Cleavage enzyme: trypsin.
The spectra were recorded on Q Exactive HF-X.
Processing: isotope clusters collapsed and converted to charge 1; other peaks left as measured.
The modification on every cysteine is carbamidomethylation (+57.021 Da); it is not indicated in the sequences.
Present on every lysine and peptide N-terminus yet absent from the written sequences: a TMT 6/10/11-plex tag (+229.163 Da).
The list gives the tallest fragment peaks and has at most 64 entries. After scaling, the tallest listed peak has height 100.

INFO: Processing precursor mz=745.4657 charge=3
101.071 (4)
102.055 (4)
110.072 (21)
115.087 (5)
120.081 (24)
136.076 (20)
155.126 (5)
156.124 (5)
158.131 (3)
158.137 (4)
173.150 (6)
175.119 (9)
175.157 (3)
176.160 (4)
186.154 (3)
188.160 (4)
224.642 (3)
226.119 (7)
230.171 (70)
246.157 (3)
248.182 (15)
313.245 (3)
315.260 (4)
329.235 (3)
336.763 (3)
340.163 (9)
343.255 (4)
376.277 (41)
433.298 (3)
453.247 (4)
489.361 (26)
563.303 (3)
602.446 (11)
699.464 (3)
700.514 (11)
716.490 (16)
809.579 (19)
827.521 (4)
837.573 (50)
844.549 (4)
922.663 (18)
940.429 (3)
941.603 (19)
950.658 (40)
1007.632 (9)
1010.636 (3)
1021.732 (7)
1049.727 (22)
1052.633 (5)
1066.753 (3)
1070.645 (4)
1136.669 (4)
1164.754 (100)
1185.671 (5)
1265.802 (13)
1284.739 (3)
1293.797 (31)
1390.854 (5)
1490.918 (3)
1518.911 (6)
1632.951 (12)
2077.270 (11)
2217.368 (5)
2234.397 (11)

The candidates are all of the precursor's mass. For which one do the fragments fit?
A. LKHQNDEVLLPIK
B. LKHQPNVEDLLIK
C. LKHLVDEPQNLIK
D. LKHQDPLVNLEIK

C, which is LKHLVDEPQNLIK.

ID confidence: near certain, 99%
Fragment ions:
  101.07 immonium Q
  102.06 immonium E
  110.07 immonium H
  226.12 PQ internal
  230.17 tag ion
  315.26 a1
  340.16 PQN internal
  343.26 b1
  376.28 y1
  453.25 PQNL internal
  489.36 y2
  602.45 y3
  699.46 y4-NH3
  700.51 b2
  716.49 y4
  809.58 a3
  827.52 y5-NH3
  837.57 b3
  844.55 y5
  922.66 a4
  941.60 y6
  950.66 b4
  1021.73 a5
  1049.73 b5
  1052.63 y7-H2O
  1070.65 y7
  1164.75 b6
  1185.67 y8
  1265.80 a7
  1284.74 y9
  1293.80 b7
  1390.85 b8
  1490.92 a9
  1518.91 b9
  1632.95 b10
  2234.40 parent